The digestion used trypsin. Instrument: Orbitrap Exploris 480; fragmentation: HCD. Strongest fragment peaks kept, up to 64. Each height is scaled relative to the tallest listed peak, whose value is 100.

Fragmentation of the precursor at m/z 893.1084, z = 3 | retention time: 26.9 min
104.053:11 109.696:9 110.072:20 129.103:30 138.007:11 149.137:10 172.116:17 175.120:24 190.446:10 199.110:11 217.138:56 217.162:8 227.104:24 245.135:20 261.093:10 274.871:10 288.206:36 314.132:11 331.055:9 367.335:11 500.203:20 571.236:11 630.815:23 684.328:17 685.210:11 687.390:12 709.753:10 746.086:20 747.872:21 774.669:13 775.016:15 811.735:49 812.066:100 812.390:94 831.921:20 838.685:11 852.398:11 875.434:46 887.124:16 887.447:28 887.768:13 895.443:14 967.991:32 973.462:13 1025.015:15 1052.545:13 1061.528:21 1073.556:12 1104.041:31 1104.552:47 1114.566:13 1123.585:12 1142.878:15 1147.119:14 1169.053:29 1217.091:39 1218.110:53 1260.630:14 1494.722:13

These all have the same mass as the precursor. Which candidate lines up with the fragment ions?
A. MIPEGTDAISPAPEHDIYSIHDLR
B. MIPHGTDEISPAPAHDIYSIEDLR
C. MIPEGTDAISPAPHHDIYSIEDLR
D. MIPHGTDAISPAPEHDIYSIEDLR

Answer: C, MIPEGTDAISPAPHHDIYSIEDLR. Matched b and y ion counts: 10 for A, 9 for B, 15 for C and 9 for D.

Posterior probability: 0.99
Annotated peaks:
104.053,immonium M
110.072,immonium H
175.120,y1
217.138,a2
245.135,b2
288.206,y2
500.203,PEGTD internal
571.236,PEGTDA internal
630.815,y10^2+
747.872,y12^2+
811.735,y22^3+
812.066,y22^3+ M+1
831.921,y14^2+
875.434,y15^2+
895.443,y7
973.462,b18^2+
1025.015,y18^2+
1104.041,y20^2+
1104.552,y20^2+ M+1
1123.585,y9
1217.091,y22^2+
1260.630,y10
1494.722,y12